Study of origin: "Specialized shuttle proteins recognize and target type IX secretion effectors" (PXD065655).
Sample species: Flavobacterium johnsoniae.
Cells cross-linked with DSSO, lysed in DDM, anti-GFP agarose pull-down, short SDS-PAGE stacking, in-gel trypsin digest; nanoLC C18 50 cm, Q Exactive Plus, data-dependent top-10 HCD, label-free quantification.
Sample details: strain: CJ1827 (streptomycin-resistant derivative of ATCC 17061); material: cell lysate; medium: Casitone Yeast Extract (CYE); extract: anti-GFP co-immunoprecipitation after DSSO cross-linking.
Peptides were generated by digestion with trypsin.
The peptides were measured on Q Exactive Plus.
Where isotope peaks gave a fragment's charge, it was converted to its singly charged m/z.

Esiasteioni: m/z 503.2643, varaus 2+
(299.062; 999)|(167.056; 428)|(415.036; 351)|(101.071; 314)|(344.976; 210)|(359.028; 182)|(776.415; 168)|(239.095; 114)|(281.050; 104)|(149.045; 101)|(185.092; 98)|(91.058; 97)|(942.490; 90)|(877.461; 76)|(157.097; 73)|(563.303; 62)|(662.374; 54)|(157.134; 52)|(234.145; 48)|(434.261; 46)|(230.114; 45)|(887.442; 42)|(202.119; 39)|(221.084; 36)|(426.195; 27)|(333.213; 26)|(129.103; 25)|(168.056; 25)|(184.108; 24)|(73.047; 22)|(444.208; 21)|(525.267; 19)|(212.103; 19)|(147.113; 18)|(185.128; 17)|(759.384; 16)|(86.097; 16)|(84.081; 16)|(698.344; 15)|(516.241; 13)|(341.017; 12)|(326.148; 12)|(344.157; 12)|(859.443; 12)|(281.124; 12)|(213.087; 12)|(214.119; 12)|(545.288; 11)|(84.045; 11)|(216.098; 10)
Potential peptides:
* (cam)-ATNVETVSK	80%
Measured neutral mass: 1004.514 Da
Annotation: 84.05 -> imm(E-H2O), 84.08 -> imm(K-NH3), 101.07 -> a1, 129.10 -> y1-H2O, 147.11 -> y1, 202.12 -> a2, 212.10 -> b2-H2O, 230.11 -> b2, 234.15 -> y2, 326.15 -> b3-H2O, 333.21 -> y3, 344.16 -> b3, 426.20 -> b4-NH3, 434.26 -> y4, 444.21 -> int(TNVE), 545.29 -> y5-H2O, 563.30 -> y5, 662.37 -> y6, 759.38 -> y7-NH3, 776.42 -> y7, 877.46 -> y8